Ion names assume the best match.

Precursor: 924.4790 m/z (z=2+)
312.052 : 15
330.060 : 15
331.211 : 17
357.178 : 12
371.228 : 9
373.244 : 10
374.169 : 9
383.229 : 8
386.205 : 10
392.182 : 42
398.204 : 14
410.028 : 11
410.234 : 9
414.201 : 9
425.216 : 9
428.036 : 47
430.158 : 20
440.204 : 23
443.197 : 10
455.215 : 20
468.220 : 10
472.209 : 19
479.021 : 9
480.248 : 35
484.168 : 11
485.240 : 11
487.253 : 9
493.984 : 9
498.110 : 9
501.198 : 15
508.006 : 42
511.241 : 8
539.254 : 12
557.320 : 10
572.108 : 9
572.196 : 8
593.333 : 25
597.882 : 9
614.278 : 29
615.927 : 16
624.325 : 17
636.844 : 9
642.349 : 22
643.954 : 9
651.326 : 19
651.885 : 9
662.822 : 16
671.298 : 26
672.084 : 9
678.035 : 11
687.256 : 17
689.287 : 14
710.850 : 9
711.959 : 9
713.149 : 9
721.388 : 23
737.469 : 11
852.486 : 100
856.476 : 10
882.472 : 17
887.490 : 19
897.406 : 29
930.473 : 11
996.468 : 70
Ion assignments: y4 = 373.244; y9 = 852.486; b5 = 501.198; b6 = 614.278; b7 = 671.298; b9 = 897.406; b10 = 996.468; b5-NH3 = 484.168; int(QDL) = 357.178; int(QDLG) = 414.201; int(ADQD) = 430.158; int(DQDL) = 472.209; int(PPEGV) = 480.248; int(PPEGVL) = 593.333
Interpretation: AADQDLGPEVPPEGVLGAL (fairly high)
Precursor mass error: +6.6 ppm; Explained intensity: 36%; Backbone bonds with an ion: 6 of 18; From protein: ProSAAS (ProSAAS, A0A5N4C195); Taxon: Camelus dromedarius; Residues the ladder does not order: A1-D5, P8-E9, P11-V15, L16-L19

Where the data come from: The origin of the sample is Camelus dromedarius. Recorded for this sample: run type: fraction series; material: supraoptic nucleus; setting: winter; extract: aqueous 2,5-dihydroxybenzoic acid extract, C18 HPLC fraction. Which protease was used? None; the peptides were measured undigested. The data come from impact HD.